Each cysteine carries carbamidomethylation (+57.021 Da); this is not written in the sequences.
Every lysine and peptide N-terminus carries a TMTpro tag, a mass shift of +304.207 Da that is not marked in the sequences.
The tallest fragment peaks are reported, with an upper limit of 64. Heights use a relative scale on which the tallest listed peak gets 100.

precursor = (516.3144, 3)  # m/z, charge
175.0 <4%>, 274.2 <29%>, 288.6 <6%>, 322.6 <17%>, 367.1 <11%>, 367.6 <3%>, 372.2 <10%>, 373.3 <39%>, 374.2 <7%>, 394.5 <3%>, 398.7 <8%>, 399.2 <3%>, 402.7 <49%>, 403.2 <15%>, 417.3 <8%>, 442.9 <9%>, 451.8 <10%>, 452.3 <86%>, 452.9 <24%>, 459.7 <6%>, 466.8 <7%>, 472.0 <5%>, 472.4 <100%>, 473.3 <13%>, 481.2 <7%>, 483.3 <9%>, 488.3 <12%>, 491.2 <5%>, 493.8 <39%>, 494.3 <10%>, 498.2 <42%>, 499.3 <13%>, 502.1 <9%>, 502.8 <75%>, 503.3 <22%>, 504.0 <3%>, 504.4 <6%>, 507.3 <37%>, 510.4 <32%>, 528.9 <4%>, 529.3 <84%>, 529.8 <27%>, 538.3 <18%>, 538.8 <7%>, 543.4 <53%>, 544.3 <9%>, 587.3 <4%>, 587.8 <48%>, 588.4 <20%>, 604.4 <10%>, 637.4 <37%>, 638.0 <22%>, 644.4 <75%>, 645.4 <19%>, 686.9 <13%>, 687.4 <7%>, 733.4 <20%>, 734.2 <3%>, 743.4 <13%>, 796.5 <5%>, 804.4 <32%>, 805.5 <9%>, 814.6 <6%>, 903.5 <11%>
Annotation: 175.0 y1 +R | 274.2 y2 +V | 373.3 y3 +V | 472.4 y4 +V | 543.4 y5 +A | 644.4 y6 +T | 322.6 y6++ | 743.4 y7 +V | 372.2 y7++ | 814.6 y8 +A | 528.9 y10++ +IE | 491.2 b1 +W | 604.4 b2 +I | 733.4 b3 +E | 804.4 b4 +A | 903.5 b5 +V | 452.3 b5++ | 502.8 b6++ +T | 538.3 b7++ +A | 587.8 b8++ +V | 637.4 b9++ +V | 686.9 b10++ +V | 796.5 y8-H2O | 493.8 b6-H2O++ | 510.4 prec-H2O+++ | 374.2 y3 M+1 | 473.3 y4 M+1 | 544.3 y5 M+1 | 645.4 y6 M+1 | 805.5 b4 M+1
Peptide call: WIEAVTAVVVR, probability 99%
Chemical formula: C66[13C]7H120N16[15N]2O18
Calculated mass: 1545.9204 Da
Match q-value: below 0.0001
Protein match: Acetoacetyl-CoA synthetase / Long-chain-fatty-acid--CoA ligase (KY5_7671, A0A291QLW5)
Organism: Streptomyces formicae
Measured neutral mass: 1545.921 Da

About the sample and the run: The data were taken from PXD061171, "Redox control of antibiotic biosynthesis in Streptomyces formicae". Species sampled: Streptomyces formicae. Digestion of the proteins employed trypsin. How were the spectra acquired? On Orbitrap Eclipse, using CID. Fragment tolerance: 0.5 m/z.